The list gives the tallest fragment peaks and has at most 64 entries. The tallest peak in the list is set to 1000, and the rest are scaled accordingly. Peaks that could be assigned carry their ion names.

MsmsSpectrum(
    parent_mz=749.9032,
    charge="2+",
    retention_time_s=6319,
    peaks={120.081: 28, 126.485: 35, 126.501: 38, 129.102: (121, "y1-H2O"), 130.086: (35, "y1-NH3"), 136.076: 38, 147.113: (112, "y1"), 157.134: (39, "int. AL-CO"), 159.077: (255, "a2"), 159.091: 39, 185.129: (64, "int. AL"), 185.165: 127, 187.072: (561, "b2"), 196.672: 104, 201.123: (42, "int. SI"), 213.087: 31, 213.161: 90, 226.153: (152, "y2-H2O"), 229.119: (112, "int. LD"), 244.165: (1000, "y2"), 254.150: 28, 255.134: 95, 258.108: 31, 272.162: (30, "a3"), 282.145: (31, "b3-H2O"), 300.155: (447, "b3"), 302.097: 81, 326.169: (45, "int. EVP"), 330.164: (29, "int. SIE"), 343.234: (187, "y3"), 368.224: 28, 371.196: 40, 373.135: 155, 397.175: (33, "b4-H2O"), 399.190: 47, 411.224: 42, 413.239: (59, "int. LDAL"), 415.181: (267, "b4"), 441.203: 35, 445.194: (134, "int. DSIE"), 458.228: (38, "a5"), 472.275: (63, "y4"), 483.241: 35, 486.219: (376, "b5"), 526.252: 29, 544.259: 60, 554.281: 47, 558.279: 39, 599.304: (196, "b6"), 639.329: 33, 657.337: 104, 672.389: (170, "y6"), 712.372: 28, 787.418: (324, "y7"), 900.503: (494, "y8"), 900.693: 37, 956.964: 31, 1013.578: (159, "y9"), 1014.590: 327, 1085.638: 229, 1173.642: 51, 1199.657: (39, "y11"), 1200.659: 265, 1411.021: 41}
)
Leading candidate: DALDALLDSIEVPK (high)
PTMs: none
Elemental formula: C66H111N15O24
Theoretical neutral mass: 1497.7926 Da
Precursor mass error: -0.5 ppm
Explained intensity: 69%
Bonds covered: 11 of 13
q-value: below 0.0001
Source protein: Ribosome biogenesis protein ERB1 (ERB1, A0A8S9A279)
Observed mass: 1497.792 Da
Stretches of unproven order: D1-A2, S9-I10

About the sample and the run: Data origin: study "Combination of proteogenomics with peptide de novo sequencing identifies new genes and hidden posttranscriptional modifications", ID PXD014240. Species: Sordaria macrospora. Recorded for this sample: strain: R19027 (wild type); genotype: wild type; genome: PRJNA391581; material: mycelium; time: 7 days; medium: BMM liquid medium; method: trypsin digestion, pH 8. The protease used was trypsin.